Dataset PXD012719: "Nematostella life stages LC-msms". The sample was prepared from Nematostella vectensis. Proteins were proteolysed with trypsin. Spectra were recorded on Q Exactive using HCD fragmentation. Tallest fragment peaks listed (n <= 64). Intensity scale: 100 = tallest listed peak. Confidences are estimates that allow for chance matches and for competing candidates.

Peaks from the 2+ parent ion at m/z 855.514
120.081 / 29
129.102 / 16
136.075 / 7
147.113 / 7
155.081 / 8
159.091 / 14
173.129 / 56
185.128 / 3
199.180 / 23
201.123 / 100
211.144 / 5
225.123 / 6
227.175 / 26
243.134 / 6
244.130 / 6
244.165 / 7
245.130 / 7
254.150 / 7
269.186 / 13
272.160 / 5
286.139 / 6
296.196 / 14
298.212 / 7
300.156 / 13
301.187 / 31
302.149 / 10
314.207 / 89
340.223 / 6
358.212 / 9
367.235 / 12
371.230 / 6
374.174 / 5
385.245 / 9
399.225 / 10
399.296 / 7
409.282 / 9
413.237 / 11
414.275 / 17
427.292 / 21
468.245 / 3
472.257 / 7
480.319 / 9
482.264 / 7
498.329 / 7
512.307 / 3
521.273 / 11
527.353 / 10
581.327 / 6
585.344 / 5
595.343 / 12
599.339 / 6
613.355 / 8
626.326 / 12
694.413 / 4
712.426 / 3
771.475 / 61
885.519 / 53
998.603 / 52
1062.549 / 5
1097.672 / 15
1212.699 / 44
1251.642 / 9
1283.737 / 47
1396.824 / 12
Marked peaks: {"y1 +K": 147.113, "y2 +P": 244.165, "y3 +G": 301.187, "y4 +L": 414.275, "y5 +L": 527.353, "y7 +PF": 771.475, "y8 +N": 885.519, "y9 +L": 998.603, "y10 +V": 1097.672, "y11 +D": 1212.699, "y12 +A": 1283.737, "y13 +L": 1396.824, "b2 +SI": 201.123, "b3 +L": 314.207, "b4 +L": 427.292, "b5 +A": 498.329, "b6 +D": 613.355, "b7 +V": 712.426, "y1-H2O": 129.102, "b3-H2O": 296.196, "b4-H2O": 409.282, "b5-H2O": 480.319, "b6-H2O": 595.343, "b7-H2O": 694.413, "a2": 173.129, "a4": 399.296, "int(GP)": 155.081, "int(LA)": 185.128, "int(IL-CO)": 199.180, "int(IL)": 227.175, "int(PF)": 245.130, "int(ADV)": 286.139, "int(LLA)": 298.212, "int(LAD)": 300.156, "int(PFL)": 358.212, "int(LADV)": 399.225, "int(LLAD)": 413.237, "int(LNPF)": 472.257, "Imm-F": 120.081}
Peptide matches:
#1 SILLADVLNPFLLGPK | 99%
Mods: none
Chemical formula: C82H136N18O21
Monoisotopic mass: 1709.0127 Da
Share of listed intensity explained: 82%
Residues the ladder does not order: S1-I2, P10-F11